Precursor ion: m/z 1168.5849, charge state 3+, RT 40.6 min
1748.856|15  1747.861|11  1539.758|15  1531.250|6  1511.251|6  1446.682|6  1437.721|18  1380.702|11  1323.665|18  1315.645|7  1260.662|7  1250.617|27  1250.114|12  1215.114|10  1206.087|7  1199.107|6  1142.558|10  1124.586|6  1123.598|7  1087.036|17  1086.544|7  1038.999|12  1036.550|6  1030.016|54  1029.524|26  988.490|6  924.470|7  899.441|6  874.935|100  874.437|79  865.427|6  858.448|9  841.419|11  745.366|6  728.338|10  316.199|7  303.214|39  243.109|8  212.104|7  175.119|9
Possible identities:
#1 LANQGFNIFAQQNPNVPGGFEHSGMFALVDKR, probable
Mods: none | Monoisotopic mass: 3502.7204 Da | Cleavages seen: 11 of 31 | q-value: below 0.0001 | Protein: Electron transport protein SCO1/SenC (Celly_1887, F0RCL3) | Protein positions: 162-193 | Organism: Cellulophaga lytica | Order not shown by the fragments: L1-N7, A10-Q12, P14-V16, P17-E21, G24-D30
Peak assignments: 175.119 y1, 303.214 y2, 1036.550 y9, 1123.598 y10, 1260.662 y11, 1747.861 y16, 874.437 y16(2+), 1029.524 y19(2+), 1086.544 y20(2+), 1250.114 y23(2+), 1323.665 y24(2+), 745.366 b7, 858.448 b8, 865.427 y16-H2O(2+), 1206.087 y22-NH3(2+), 728.338 b7-NH3, 841.419 b8-NH3, 988.490 b9-NH3, 1315.645 b12-NH3, 212.104 int(NP), 243.109 int(NQ), 874.935 y16(2+) isotope, 1087.036 y20(2+) isotope, 1250.617 y23(2+) isotope, 1748.856 y16 isotope

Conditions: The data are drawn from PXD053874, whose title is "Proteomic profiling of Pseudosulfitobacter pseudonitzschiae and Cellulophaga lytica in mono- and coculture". The study covers Cellulophaga lytica and Pseudosulfitobacter pseudonitzschiae. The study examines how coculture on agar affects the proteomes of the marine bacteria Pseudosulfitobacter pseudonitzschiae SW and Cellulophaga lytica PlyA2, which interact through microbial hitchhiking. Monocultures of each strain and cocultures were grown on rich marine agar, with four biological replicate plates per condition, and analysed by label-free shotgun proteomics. Conditions of this sample: material: cells from agar colonies; medium: RMAR agar (1.2% agar). Proteins were digested with trypsin. Spectra from Orbitrap Exploris 480, fragmentation method HCD.